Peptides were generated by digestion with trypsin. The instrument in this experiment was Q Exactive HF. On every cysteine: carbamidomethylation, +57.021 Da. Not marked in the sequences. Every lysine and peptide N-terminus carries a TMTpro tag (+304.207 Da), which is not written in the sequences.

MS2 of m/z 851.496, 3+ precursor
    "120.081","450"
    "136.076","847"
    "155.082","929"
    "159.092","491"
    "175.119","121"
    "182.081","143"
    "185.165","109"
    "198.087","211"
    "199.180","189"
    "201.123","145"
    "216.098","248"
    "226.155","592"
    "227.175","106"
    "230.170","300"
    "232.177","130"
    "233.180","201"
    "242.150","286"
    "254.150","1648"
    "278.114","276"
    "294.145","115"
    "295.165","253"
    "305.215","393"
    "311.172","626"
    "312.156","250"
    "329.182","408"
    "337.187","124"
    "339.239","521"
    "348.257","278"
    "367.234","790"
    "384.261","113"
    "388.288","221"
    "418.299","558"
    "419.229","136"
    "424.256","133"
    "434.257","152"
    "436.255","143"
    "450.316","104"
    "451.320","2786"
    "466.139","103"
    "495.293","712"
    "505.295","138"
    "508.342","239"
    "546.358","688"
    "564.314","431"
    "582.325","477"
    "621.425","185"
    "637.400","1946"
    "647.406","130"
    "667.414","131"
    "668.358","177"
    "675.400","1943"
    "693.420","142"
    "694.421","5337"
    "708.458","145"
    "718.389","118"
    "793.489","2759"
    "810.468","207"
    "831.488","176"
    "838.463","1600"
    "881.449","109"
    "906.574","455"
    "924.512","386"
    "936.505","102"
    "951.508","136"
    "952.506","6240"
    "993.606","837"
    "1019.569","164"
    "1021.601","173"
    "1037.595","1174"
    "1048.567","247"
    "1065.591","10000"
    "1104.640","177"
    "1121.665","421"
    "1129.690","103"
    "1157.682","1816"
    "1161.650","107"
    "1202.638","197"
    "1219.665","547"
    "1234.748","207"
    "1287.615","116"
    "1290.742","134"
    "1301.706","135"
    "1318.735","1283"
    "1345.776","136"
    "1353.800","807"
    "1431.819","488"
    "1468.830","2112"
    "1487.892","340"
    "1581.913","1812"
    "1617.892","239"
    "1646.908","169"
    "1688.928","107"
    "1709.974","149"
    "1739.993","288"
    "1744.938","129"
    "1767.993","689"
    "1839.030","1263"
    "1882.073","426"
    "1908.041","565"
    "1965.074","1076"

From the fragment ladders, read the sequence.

The uncharged mass of the precursor at m/z 851.496 (3+) is 2551.466 Da.

y fragments, read from the C-terminus, starting with one water and one proton (19.018):
y1 451.320: +432.302 = K(+304.21)
y2 637.400: +186.080 = W
y3 694.421: +57.021 = G
y4 793.489: +99.068 = V
y5 906.574: +113.085 = L/I
y6 993.606: +87.032 = S
y7 1121.665: +128.059 = Q
y8 1234.748: +113.083 = L/I
y(n) 1487.892: +253.144 = a gap that fits P + R (order open)
Subtracting the last y ion from MH+: 1064.58 = residues left unassigned

b series (read from the N-terminus; start 1.007, a proton):
b1 418.299: +417.292 = L/I with the terminal +304.21
b2 546.358: +128.059 = Q
b3 675.400: +129.042 = E
b4 838.463: +163.063 = Y
b5 952.506: +114.043 = N
b6 1065.591: +113.085 = L/I
b8 1219.665: +154.074 = a gap that fits G + P (order open)
b9 1318.735: +99.070 = V
b10 1431.819: +113.084 = L/I
b12 1646.908: +215.089 = a gap that fits N + T, or Q + S (order open)

Result: LQEYNL[154.074]VLQSLVGWK, incomplete where a mass is shown. Read L as L or I.

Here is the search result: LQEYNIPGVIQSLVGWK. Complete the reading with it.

Gap 154.074 -> PG (154.074)
Its calculated mass is 2551.466 Da, and the precursor gives 2551.466.

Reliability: near certain
Labelled peaks:
ion	m/z
y1 +K	451.320
y2 +W	637.400
y3 +G	694.421
y4 +V	793.489
y5 +L	906.574
y6 +S	993.606
y7 +Q	1121.665
y8 +I	1234.748
y9++ +V	667.414
y11 +PG	1487.892
b1 +L	418.299
b2 +Q	546.358
b3 +E	675.400
b4 +Y	838.463
b5 +N	952.506
b6 +I	1065.591
b8 +PG	1219.665
b9 +V	1318.735
b10 +I	1431.819
b12 +QS	1646.908
y7-NH3	1104.640
b6-NH3	1048.567
b8-NH3	1202.638
b9-NH3	1301.706
a3	647.406
a4	810.468
a5	924.512
a6	1037.595
a9	1290.742
internal-PG	155.082
internal-QS-H2O	198.087
internal-SL	201.123
internal-QS	216.098
internal-IQ	242.150
internal-PGV	254.150
internal-YN	278.114
internal-IQS-H2O	311.172
internal-IQS	329.182
internal-IPGV	367.234
internal-PGVIQ	495.293
internal-PGVIQS	582.325
immonium Y	136.076
immonium W	159.092
tag ion	305.215